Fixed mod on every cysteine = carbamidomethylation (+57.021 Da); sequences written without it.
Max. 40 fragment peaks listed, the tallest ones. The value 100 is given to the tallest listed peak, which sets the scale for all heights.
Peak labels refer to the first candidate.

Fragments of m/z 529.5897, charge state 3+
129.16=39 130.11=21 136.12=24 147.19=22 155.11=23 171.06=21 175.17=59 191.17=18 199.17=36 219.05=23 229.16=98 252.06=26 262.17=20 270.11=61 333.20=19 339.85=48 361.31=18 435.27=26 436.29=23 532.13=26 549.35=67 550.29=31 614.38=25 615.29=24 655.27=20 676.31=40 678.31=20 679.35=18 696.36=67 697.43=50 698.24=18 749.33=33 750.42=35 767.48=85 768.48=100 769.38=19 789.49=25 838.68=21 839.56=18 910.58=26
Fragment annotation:
| m/z | ion |
|---|---|
| 175.17 | y1 |
| 339.85 | b6(2+) |
| 435.27 | y3 |
| 549.35 | y4 |
| 550.29 | y4+i |
| 678.31 | b6 |
| 696.36 | y5 |
| 749.33 | b7 |
| 750.42 | y6-NH3 |
| 767.48 | y6 |
Putative peptide: DKDTAM(ox)AAAFNFLR (confident, 98%)
Elemental formula: C69H107N19O22S
Calculated monoisotopic mass: 1585.7559 Da
Intensity explained: 34%
Source protein: Elongation factor 1-gamma (AB1Y20_011907, A0AB34IKR5)
Position in protein: 423-436
Taxon: Prymnesium parvum
Observed mass: 1585.747 Da
Order taken from the database: D1-M6, F12-L13

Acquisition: Sampled organism(s): Prymnesium parvum. Enzyme: trypsin. Fragmentation was carried out by HCD, with Orbitrap Fusion as the instrument. Fragment tolerance: 0.5 m/z.